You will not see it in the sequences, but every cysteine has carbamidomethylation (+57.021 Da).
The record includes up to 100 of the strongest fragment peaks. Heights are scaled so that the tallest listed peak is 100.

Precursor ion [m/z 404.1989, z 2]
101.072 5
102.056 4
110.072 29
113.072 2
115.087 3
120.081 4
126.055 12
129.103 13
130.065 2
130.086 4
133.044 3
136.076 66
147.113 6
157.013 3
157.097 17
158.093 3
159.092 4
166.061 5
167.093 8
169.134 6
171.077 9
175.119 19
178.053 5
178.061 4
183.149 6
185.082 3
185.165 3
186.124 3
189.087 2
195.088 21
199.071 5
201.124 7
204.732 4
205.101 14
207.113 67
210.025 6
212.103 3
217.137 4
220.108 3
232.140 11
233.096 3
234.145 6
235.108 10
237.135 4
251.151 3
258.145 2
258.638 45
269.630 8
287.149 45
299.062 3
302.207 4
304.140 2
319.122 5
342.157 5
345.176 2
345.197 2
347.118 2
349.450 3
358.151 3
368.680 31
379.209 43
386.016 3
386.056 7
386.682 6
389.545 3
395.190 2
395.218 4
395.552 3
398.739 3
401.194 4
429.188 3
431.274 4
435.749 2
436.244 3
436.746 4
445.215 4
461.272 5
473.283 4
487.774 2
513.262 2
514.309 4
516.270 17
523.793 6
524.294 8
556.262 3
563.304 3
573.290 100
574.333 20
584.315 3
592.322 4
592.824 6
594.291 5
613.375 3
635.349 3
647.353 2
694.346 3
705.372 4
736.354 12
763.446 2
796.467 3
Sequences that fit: {"AYGHFGR": "secure"}
Mods: none | Intensity explained: 61% | Bond coverage: 6 of 6 | From protein: S-adenosylmethionine synthase isoform type-2 (MAT2A, P31153) | Protein's organism: Homo sapiens | Measured neutral mass: 806.383 Da | Specificity: one end was not made by the enzyme
Ions assigned:
y5 573.290
a2 207.113
imm. Y 136.076
y5^2 287.149
y4^2 258.638
y3 379.209
y6^2 368.680
imm. H 110.072
int. GH 195.088
y1 175.119
y4 516.270
y6 736.354
y2 232.140
b2 235.108
int. GH-CO 167.093
int. GHF 342.157
imm. F 120.081
a4 401.194
y1-NH3 158.093
int. YGH 358.151
b4 429.188
y5-NH3 556.262
precursor-H2O^2 395.190

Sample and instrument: The sample is from Homo sapiens. Sample conditions: strain: NB4; material: cells; extract: neutravidin pulldown of biotinylated proteins; method: BioID, label-free DDA, Q Exactive HF-X. The peptides come from proteins digested with trypsin. Fragmentation by HCD.